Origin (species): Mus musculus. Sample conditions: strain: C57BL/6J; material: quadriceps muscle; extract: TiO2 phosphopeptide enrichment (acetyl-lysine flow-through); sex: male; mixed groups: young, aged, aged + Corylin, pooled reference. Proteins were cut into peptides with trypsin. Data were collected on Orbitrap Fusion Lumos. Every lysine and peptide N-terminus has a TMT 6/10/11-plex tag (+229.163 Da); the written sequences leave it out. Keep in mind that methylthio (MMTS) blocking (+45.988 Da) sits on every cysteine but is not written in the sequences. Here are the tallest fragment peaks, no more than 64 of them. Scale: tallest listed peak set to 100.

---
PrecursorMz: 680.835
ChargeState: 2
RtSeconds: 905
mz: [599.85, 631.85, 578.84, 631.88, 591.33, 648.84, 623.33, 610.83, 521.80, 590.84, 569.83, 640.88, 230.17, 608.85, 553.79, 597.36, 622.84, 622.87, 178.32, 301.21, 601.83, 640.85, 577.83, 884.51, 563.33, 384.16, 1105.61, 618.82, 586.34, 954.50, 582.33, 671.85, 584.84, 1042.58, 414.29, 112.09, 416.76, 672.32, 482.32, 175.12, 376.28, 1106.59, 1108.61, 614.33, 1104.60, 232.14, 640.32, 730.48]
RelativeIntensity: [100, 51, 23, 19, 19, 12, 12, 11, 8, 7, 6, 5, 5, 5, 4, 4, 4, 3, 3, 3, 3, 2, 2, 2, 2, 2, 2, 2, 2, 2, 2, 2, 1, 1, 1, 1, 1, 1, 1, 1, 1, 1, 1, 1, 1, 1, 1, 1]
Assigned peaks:
175.12 → y1 +R
232.14 → y2 +G
301.21 → b1 +A
414.29 → b2 +L
884.51 → b7-H3PO4
631.85 → precursor-H3PO4++
648.84 → precursor-CH4SO++
672.32 → precursor-NH3++
112.09 → imm R-NH3
230.17 → tag ion
Candidate: ALTSRGS[+79.9663]M[+15.9949]GR
Certainty: 0.40
Could also be: ALTS[+79.9663]RGSM[+15.9949]GR [0.35]; ALT[+79.9663]SRGSM[+15.9949]GR [0.25]
Precursor neutral mass: 1359.655 Da